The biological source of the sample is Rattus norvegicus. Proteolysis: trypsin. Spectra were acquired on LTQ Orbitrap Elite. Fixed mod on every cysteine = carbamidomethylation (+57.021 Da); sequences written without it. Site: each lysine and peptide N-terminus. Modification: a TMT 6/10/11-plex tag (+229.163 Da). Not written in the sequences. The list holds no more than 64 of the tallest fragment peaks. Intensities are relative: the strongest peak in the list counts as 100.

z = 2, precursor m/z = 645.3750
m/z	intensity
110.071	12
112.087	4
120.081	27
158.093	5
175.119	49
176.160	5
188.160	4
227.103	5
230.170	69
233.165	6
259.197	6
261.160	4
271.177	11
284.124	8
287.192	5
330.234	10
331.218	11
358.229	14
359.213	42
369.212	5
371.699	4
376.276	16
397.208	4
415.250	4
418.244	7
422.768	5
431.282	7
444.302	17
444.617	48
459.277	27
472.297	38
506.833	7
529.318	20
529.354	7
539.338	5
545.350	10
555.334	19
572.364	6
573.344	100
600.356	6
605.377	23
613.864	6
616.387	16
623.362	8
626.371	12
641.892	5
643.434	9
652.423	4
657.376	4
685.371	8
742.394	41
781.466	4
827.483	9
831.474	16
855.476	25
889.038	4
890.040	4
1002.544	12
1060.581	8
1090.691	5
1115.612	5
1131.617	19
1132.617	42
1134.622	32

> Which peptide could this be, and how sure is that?
1. GATPEGIFLR (confidence 0.99)

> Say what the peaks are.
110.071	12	none
112.087	4	imm(R-NH3)
120.081	27	imm(F)
158.093	5	y1-NH3
175.119	49	y1
176.160	5	none
188.160	4	none
227.103	5	none
230.170	69	intact tag
233.165	6	none
259.197	6	a1
261.160	4	none
271.177	11	y2-NH3
284.124	8	int PEG
287.192	5	b1
330.234	10	a2
331.218	11	none
358.229	14	b2
359.213	42	none
369.212	5	none
371.699	4	none
376.276	16	none
397.208	4	int PEGI
415.250	4	none
418.244	7	y3-NH3
422.768	5	none
431.282	7	a3
444.302	17	none
444.617	48	none
459.277	27	b3
472.297	38	none
506.833	7	none
529.318	20	none
529.354	7	none
539.338	5	none
545.350	10	none
555.334	19	none
572.364	6	none
573.344	100	none
600.356	6	none
605.377	23	y5
613.864	6	none
616.387	16	none
623.362	8	none
626.371	12	none
641.892	5	none
643.434	9	none
652.423	4	none
657.376	4	a5
685.371	8	b5
742.394	41	b6
781.466	4	none
827.483	9	a7
831.474	16	y7
855.476	25	b7
889.038	4	none
890.040	4	none
1002.544	12	b8
1060.581	8	none
1090.691	5	none
1115.612	5	none
1131.617	19	none
1132.617	42	none
1134.622	32	none

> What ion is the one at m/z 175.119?
The peak at m/z 175.119 is the ion y1, which here means the last residue (R), charge 1+.

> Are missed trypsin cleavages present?
Missed sites: 0.

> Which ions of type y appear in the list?
y1, y5 and y7.

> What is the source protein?
Golgi brefeldin A resistant guanine nucleotide exchange factor 1 (Gbf1, F1M8X9), residues 908 to 917.